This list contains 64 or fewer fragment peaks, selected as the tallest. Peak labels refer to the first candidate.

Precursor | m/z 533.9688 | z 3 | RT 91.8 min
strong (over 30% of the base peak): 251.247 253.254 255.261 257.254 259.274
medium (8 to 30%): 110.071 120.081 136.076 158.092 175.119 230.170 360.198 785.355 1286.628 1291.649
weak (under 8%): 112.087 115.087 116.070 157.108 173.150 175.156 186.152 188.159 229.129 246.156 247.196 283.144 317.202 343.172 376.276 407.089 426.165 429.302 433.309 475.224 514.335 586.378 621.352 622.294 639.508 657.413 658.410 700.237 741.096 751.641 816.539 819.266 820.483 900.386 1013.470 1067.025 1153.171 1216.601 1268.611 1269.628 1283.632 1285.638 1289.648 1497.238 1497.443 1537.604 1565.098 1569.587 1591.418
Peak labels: y3 at 360.20, tag ion at 230.17, y6 at 785.36, y1 at 175.12, imm F at 120.08, y1-NH3 at 158.09, imm Y at 136.08, y8 at 1013.47, y4 at 475.22, y3-NH3 at 343.17, imm R-NH3 at 112.09, y2-NH3 at 229.13, y7 at 900.39, int. DYF at 426.17, y2 at 246.16, y1-H2O at 157.11, y5 at 622.29
Top candidate: (+229.16)-K(+229.16)LDYFDNAR, probability 99%
Chemical formula: C67[13C]8H116N16[15N]2O20
Calculated mass: 1598.8822 Da
Bonds covered: 8 of 8
From protein: Amphiphysin (MGAL_10B030409, A0A8B6E4C0)
Position in protein: 72-80

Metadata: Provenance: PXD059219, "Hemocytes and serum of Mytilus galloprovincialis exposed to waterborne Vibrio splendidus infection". Sample source (organism): Mytilus galloprovincialis. Recorded for this sample: run type: fraction series; material: hemocytes; tmt mix: 5 control and 5 Vibrio splendidus infected pools; fraction: high pH fraction 6. The digesting enzyme was trypsin. Note that the instrument was LTQ Orbitrap Elite.